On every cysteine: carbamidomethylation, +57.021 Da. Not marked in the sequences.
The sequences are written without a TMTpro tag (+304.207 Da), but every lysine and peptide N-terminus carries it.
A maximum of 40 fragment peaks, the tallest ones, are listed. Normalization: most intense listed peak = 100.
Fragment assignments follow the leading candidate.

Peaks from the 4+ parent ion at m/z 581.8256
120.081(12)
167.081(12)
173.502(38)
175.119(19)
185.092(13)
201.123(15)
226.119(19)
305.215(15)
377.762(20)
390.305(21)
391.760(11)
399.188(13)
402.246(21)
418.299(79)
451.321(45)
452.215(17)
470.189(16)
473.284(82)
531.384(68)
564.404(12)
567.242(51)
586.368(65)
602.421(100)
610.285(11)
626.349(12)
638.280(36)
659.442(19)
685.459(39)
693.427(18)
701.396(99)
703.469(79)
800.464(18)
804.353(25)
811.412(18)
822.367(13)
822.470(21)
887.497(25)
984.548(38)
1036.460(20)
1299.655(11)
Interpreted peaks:
175.119: y1 +R
402.246: y3 +NI
473.284: y4 +A
586.368: y5 +I
701.396: y6 +D
800.464: y7 +V
887.497: y8 +S
984.548: y9 +P
1299.655: y12 +EDA
811.412: y15(2+) +PPQ
418.299: b1 +I
531.384: b2 +L
602.421: b3 +A
703.469: b4 +T
685.459: b4-18
390.305: a1
167.081: internal PS-18
185.092: internal PS
226.119: internal PQ
399.188: internal PSVD
452.215: internal PPQE
470.189: internal PQED
567.242: internal PPQED
638.280: internal PPQEDA
305.215: tag ion
Best hit: ILATPPQEDAPSVDIANIR (confidence 99%)
PTMs: only the fixed ones; Chemical formula: C96[13C]7H171N25[15N]2O33; Precursor mass error: +1.1 ppm; Cleavages seen: 13 of 18; Protein: Transketolase (Tkt, P40142); Species: Mus musculus; Observed mass: 2323.273 Da; Order not fixed by the main ion series: P5-Q7, E8-A10, N17-I18

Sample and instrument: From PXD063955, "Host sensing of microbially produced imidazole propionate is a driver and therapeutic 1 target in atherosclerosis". Taxon: Mus musculus. The protein sample was treated with trypsin for digestion. Instrument used: Orbitrap Fusion. Fragmentation used: HCD.